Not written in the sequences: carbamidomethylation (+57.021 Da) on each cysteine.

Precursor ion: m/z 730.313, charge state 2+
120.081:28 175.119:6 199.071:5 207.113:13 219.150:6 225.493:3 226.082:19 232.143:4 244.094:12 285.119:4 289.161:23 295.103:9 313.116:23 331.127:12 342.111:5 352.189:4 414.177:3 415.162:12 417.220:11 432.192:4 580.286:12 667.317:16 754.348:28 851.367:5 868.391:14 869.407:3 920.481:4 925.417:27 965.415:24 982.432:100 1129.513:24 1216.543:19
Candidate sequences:
1) ENSFGGNSSYQGGR (almost certain)
Molecular formula: C59H86N20O24
Calculated monoisotopic mass: 1458.6124 Da
Share of listed intensity explained: 84%
Bond coverage: 12 of 13
Protein match: RRM domain-containing protein (A0A3Q7ISK0)
Peak annotations: y_10 (982.432); imm(F) (120.081); y_7 (754.348); y_9 (925.417); y_11 (1129.513); y_10-NH3 (965.415); y_3 (289.161); b_3-H2O (313.116); b_2-H2O (226.082); y_12 (1216.543); y_6 (667.317); y_8 (868.391); y_5 (580.286); b_2 (244.094); b_3 (331.127); y_4 (417.220); y_1 (175.119); y_8-NH3 (851.367); y_2 (232.143)

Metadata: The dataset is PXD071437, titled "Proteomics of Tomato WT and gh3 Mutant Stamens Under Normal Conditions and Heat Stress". The specimen is from Solanum lycopersicum. Sample details: strain: Micro-Tom; material: stamens from 10 mm floral buds. Enzyme: trypsin. MS used: Q Exactive.